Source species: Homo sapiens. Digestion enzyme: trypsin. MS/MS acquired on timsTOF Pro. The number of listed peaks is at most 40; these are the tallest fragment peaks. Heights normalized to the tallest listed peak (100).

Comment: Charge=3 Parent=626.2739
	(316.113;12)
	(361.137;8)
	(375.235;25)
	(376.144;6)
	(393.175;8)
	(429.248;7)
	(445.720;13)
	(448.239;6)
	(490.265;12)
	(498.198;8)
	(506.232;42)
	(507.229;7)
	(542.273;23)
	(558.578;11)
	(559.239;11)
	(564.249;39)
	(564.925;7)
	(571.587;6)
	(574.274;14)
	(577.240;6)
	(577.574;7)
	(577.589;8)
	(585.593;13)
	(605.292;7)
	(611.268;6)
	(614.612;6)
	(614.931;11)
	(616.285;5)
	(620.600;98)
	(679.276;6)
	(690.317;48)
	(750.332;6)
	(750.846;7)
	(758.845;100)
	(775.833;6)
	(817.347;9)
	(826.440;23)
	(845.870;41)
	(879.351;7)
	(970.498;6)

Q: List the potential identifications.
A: WC(pam)HMTQEERDDSLR [99%]

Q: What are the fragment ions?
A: b_2 (361.137), y_3 (375.235), y_7^2 (445.720), y_4 (490.265), b_3 (498.198), y_12^3 (506.232), y_13^3 (564.249), y_9^2 (574.274), y_5 (605.292), y_10-NH3^2 (616.285), precursor-NH3^3 (620.600), y_11^2 (690.317), y_12-NH3^2 (750.332), y_12^2 (758.845), y_13^2 (845.870)